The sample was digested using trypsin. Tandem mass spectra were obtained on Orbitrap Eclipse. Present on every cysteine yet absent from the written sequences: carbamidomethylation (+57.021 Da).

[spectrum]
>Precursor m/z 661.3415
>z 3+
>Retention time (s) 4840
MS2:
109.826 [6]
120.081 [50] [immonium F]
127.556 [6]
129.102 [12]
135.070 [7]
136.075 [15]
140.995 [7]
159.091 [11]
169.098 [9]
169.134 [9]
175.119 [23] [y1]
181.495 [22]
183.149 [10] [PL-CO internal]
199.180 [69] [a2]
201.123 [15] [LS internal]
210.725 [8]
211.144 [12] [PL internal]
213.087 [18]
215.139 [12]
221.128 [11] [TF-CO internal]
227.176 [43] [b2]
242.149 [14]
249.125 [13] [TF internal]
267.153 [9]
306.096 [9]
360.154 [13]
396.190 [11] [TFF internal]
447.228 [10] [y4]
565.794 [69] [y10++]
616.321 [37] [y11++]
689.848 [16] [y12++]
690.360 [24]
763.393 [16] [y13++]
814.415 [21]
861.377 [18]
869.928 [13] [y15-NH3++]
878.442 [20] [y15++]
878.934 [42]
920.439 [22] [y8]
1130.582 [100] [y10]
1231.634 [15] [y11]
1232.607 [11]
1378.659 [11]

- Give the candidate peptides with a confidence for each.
  LLETFFTPLSEKENASR
Assignment confidence: probable, 90%

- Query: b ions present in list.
  b2.